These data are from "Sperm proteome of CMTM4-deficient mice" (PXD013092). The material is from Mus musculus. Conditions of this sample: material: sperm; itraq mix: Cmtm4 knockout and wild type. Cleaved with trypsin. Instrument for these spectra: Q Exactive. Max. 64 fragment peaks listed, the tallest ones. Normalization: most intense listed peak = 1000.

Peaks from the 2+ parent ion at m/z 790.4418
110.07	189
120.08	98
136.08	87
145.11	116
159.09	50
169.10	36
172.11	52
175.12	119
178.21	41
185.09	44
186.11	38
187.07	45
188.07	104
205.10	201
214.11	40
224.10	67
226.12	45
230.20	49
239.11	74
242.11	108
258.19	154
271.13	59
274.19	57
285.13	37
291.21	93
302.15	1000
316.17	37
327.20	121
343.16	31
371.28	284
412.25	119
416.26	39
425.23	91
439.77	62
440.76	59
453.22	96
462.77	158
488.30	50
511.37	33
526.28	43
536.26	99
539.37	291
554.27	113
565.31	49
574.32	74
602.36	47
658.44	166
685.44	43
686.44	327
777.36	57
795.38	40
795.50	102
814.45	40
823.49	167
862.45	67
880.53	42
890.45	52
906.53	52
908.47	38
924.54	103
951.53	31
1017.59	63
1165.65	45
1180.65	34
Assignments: {"110.07": "Imm-H", "120.08": "Imm-F", "145.11": "tag ion", "159.09": "Imm-W", "169.10": "int PA", "185.09": "int PS", "205.10": "y1", "224.10": "int PSG-H2O", "230.20": "a1", "239.11": "int HT", "242.11": "int PSG", "258.19": "b1", "285.13": "int FH", "302.15": "y2", "316.17": "int PAF", "343.16": "int TPSG", "371.28": "b2", "412.25": "b6++", "453.22": "int PAFH", "462.77": "b7++", "511.37": "a4", "539.37": "b4", "554.27": "int PAFHT", "574.32": "b10-H2O++", "658.44": "a5", "686.44": "b5", "795.50": "a6", "823.49": "b6", "906.53": "b7-H2O", "924.54": "b7", "1165.65": "b10"}
Peptide matches: {"[+144.1021]-LLPAFHTPSGIPW": "firm"}
Modifications: an iTRAQ 4-plex tag on the N-terminus | Chemical formula: C75[13C]3H114N17[15N]O17 | Error: +0.6 ppm | Intensity explained: 69% | Bond coverage: 9 of 12 | Specificity: one end was not made by the enzyme